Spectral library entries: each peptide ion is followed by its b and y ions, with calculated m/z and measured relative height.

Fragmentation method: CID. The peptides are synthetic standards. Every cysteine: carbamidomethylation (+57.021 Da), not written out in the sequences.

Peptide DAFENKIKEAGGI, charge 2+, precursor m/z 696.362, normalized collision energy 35
246.14:3 "y3"
287.66:2 "y6^2"
317.18:5 "y4"
334.14:5 "b3"
409.71:1 "b7^2"
446.22:6 "y5"
463.18:9 "b4"
465.27:6 "y9^2"
529.80:9 "y10^2"
538.27:7 "b9^2"
573.79:13 "b10^2"
574.32:45 "y6"
577.23:4 "b5"
602.30:9 "b11^2"
603.33:32 "y11^2"
630.81:21 "b12^2"
638.85:79 "y12^2"
687.40:100 "y7"
705.32:5 "b6"
815.50:15 "y8"
818.40:32 "b7"
929.54:34 "y9"
946.50:11 "b8"
1058.58:17 "y10"
1075.54:8 "b9"
1146.58:5 "b10"
1205.65:2 "y11"

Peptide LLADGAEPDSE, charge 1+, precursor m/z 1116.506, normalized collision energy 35
413.24:3 "b4"
447.17:34 "y4"
470.26:2 "b5"
541.30:5 "b6"
576.21:10 "y5"
647.25:1 "y6"
670.34:100 "b7"
704.27:15 "y7"
767.39:2 "b8"
819.30:21 "y8"
882.42:20 "b9"
890.34:27 "y9"
969.45:24 "b10"

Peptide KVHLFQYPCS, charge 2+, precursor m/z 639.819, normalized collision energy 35
228.17:2 "b2"
266.08:7 "y2"
363.13:74 "y3"
365.23:10 "b3"
458.76:2 "b7^2"
478.31:24 "b4"
507.28:10 "b8^2"
526.20:37 "y4"
587.30:66 "b9^2"
625.38:22 "b5"
654.26:5 "y5"
753.44:30 "b6"
801.32:21 "y6"
914.41:8 "y7"
916.50:100 "b7"
1013.56:4 "b8"
1051.47:9 "y8"
1150.54:1 "y9"

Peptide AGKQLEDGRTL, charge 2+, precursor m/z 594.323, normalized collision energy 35
233.15:2 "y2"
257.16:16 "b3"
314.18:2 "b6^2"
371.69:6 "b7^2"
385.22:36 "b4"
389.25:5 "y3"
400.20:4 "b8^2"
402.22:2 "y7^2"
446.27:82 "y4"
466.25:16 "y8^2"
478.25:34 "b9^2"
498.30:46 "b5"
528.78:39 "b10^2"
530.29:67 "y9^2"
558.80:44 "y10^2"
561.30:71 "y5"
627.35:21 "b6"
690.34:76 "y6"
742.37:53 "b7"
799.39:4 "b8"
803.43:100 "y7"
931.48:69 "y8"
955.50:5 "b9"
1056.54:1 "b10"
1059.58:5 "y9"

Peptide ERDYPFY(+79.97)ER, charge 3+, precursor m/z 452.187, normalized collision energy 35
175.12:3 "y1"
201.09:1 "b3^2"
274.10:4 "y3^2"
282.62:2 "b4^2"
286.15:2 "b2"
304.16:11 "y2"
331.15:45 "b5^2"
396.16:100 "y5^2"
401.18:3 "b3"
404.68:31 "b6^2"
477.69:3 "y6^2"
526.20:13 "b7^2"
535.20:1 "y7^2"
547.19:89 "y3"
564.24:46 "b4"
590.72:2 "b8^2"
661.29:1 "b5"
694.26:30 "y4"
791.31:5 "y5"
808.36:2 "b6"

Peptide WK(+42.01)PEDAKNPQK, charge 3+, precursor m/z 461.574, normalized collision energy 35
147.11:4 "y1"
186.62:2 "y3^2"
243.64:1 "y4^2"
307.68:5 "y5^2"
343.20:100 "y6^2"
357.19:31 "b2"
372.22:7 "y3"
400.72:5 "y7^2"
449.23:29 "b7^2"
454.24:1 "b3"
486.27:13 "y4"
506.25:2 "b8^2"
513.76:98 "y9^2"
583.29:3 "b4"
598.82:25 "y10^2"
614.36:3 "y5"
618.80:7 "b10^2"
685.40:1 "y6"
698.31:24 "b5"
769.35:3 "b6"
800.43:2 "y7"

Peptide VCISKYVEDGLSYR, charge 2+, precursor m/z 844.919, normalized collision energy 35
260.11:9 "b2"
338.18:4 "y2"
373.19:8 "b3"
425.21:10 "y3"
460.22:9 "b4"
490.25:1 "b8^2"
538.30:3 "y4"
551.26:1 "y9^2"
588.32:7 "b5"
595.32:91 "y5"
615.31:6 "y10^2"
658.83:7 "y11^2"
710.35:29 "y6"
715.37:22 "y12^2"
751.38:24 "b6"
757.86:2 "b13^2"
795.39:19 "y13^2"
839.39:3 "y7"
850.45:2 "b7"
938.46:53 "y8"
979.49:12 "b8"
1094.52:36 "b9"
1101.52:100 "y9"
1151.54:1 "b10"
1229.62:19 "y10"
1264.62:6 "b11"
1316.65:31 "y11"
1351.66:3 "b12"
1429.73:12 "y12"
1514.72:8 "b13"

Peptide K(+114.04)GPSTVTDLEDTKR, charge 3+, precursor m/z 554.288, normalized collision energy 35
175.12:4 "y1"
202.63:3 "y3^2"
260.15:2 "y4^2"
300.17:15 "b2"
303.21:2 "y2"
324.67:6 "y5^2"
342.69:6 "b6^2"
381.21:41 "y6^2"
393.21:2 "b7^2"
397.22:1 "b3"
404.26:12 "y3"
438.72:11 "y7^2"
450.72:6 "b8^2"
484.25:4 "b4"
489.25:20 "y8^2"
507.27:3 "b9^2"
519.29:33 "y4"
538.78:10 "y9^2"
571.79:2 "b10^2"
585.30:10 "b5"
589.31:10 "y10^2"
629.30:2 "b11^2"
632.82:9 "y11^2"
648.33:40 "y5"
679.83:7 "b12^2"
681.35:100 "y12^2"
684.37:16 "b6"
709.86:58 "y13^2"
743.87:3 "b13^2"
761.42:14 "y6"
785.42:4 "b7"
876.44:13 "y7"
900.44:17 "b8"
977.49:13 "y8"
1013.53:2 "b9"
1076.56:1 "y9"

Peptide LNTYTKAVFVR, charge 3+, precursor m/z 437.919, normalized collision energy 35
211.13:15 "y3^2"
228.13:30 "b2"
260.67:7 "y4^2"
274.19:7 "y2"
296.18:2 "y5^2"
329.18:4 "b3"
360.23:7 "y6^2"
361.20:2 "b6^2"
396.72:7 "b7^2"
410.76:9 "y7^2"
421.26:54 "y3"
446.25:2 "b8^2"
492.25:33 "b4"
519.78:4 "b9^2"
520.32:9 "y4"
542.81:100 "y9^2"
591.36:41 "y5"
593.29:4 "b5"
599.83:46 "y10^2"
721.39:2 "b6"
792.43:4 "b7"

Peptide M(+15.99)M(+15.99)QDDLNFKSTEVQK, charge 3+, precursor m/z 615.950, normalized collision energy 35
275.17:4 "y2"
295.08:11 "b2"
302.67:1 "y5^2"
374.24:13 "y3"
410.23:9 "y7^2"
423.14:3 "b3"
483.77:13 "y8^2"
503.28:7 "y4"
538.16:9 "b4"
540.79:11 "y9^2"
578.24:4 "b9^2"
597.33:100 "y10^2"
604.33:21 "y5"
653.19:23 "b5"
654.84:27 "y11^2"
672.28:4 "b11^2"
691.36:34 "y6"
712.36:86 "y12^2"
736.81:16 "b12^2"
766.27:7 "b6"
776.39:84 "y13^2"
786.34:4 "b13^2"
819.46:10 "y7"
849.90:17 "y14^2"
880.32:10 "b7"
966.53:4 "y8"
1027.39:9 "b8"
1080.57:1 "y9"

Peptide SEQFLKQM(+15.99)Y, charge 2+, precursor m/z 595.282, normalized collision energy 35
182.08:5 "y1"
217.08:11 "b2"
293.14:2 "y4^2"
329.12:17 "y2"
345.14:23 "b3"
431.23:8 "b7^2"
457.18:23 "y3"
487.24:86 "y7^2"
492.21:32 "b4"
504.74:100 "b8^2"
551.77:2 "y8^2"
585.27:83 "y4"
605.29:35 "b5"
698.35:53 "y5"
733.39:10 "b6"
845.42:50 "y6"
861.45:24 "b7"
973.48:14 "y7"
1008.48:15 "b8"

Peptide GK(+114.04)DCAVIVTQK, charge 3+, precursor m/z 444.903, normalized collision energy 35
147.11:1 "y1"
238.15:4 "y4^2"
275.17:2 "y2"
294.69:33 "y5^2"
300.17:3 "b2"
323.63:20 "b5^2"
344.22:21 "y6^2"
373.17:100 "b6^2"
376.22:29 "y3"
379.74:1 "y7^2"
415.19:1 "b3"
429.71:55 "b7^2"
459.76:1 "y8^2"
475.29:66 "y4"
479.24:21 "b8^2"
517.27:2 "y9^2"
529.77:6 "b9^2"
575.22:4 "b4"
588.37:92 "y5"
593.80:4 "b10^2"
638.34:1 "y10^2"
646.26:26 "b5"
687.44:14 "y6"
745.33:28 "b6"
858.41:3 "b7"